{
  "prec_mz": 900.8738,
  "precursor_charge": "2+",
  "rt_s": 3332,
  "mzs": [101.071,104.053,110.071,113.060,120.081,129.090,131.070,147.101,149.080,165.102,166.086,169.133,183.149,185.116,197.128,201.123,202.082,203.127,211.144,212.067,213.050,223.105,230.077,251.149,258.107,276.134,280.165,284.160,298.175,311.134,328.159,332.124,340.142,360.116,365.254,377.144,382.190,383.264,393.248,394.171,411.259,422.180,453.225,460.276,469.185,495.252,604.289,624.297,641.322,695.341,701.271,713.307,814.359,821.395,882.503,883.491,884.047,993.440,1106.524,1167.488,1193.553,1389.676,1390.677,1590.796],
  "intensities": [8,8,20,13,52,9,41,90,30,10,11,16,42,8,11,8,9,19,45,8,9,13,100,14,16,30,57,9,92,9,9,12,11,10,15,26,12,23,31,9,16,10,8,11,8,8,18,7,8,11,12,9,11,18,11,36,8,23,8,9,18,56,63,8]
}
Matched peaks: [(166.086, "y1"), (223.105, "y2"), (604.289, "y5"), (1167.488, "y10"), (230.077, "b2"), (377.144, "b3"), (212.067, "b2-H2O"), (213.050, "b2-NH3"), (360.116, "b3-NH3"), (202.082, "a2"), (332.124, "int MEA"), (340.142, "int AMH"), (382.190, "int MHI"), (453.225, "int AMHI"), (469.185, "int EAMH"), (101.071, "imm. Q"), (104.053, "imm. M"), (110.071, "imm. H"), (120.081, "imm. F")]
Peptide candidates:
* DNFQETMEAMHIMGF, probability 0.85
Precursor error: +0.7 ppm
Intensity explained: 26%
Cleavages seen: 6 of 14
Taxon: Homo sapiens
Specificity: one end was not made by the enzyme

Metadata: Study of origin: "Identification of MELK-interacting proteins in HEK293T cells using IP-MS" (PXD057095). Source species: Homo sapiens. Experimental condition: strain: HEK293T; material: cell lysate; extract: anti-FLAG immunoprecipitate, 3×FLAG peptide eluate; time: 48 h after transfection. The protease used was trypsin. Which instrument and fragmentation? Q Exactive HF and HCD.